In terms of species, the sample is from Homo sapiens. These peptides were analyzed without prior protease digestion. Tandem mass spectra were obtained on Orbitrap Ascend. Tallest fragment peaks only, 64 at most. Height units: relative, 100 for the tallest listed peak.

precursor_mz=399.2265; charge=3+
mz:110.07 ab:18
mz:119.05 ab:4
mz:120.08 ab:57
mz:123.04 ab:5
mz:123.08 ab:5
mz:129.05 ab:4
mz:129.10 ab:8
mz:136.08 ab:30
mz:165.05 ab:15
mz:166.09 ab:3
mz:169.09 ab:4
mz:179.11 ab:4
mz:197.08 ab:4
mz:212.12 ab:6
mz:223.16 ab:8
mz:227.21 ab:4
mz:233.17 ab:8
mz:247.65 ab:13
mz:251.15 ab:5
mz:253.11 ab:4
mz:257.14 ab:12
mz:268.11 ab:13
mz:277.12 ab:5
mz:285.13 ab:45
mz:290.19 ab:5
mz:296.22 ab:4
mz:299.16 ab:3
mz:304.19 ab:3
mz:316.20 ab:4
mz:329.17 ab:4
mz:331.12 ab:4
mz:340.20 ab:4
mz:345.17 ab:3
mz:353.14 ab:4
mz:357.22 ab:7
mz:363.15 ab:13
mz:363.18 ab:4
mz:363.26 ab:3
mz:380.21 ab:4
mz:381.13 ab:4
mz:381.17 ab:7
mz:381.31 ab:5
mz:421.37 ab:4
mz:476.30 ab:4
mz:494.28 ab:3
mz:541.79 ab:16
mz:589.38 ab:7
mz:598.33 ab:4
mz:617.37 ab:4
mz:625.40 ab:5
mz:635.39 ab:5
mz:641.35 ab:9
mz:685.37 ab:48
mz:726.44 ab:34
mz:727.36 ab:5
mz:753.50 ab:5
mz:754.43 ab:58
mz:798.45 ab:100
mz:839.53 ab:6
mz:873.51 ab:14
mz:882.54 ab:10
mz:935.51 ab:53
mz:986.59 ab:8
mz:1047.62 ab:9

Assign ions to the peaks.
- y5, 685.37
- y6, 798.45
- y7, 935.51
- y8++, 541.79
- b5, 598.33
- b6, 754.43
- b3-H2O, 380.21
- a2, 233.17
- a6, 726.44
- int HI-CO, 223.16
- int HI, 251.15
- int FH-CO, 257.14
- int FH, 285.13
- int ISR, 357.22
- int HISR, 494.28
- H immonium, 110.07
- F immonium, 120.08
- Y immonium, 136.08

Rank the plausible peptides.
1. LFHISRLFY, very strong, 99%

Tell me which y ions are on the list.
y5, y6, y7 and y8.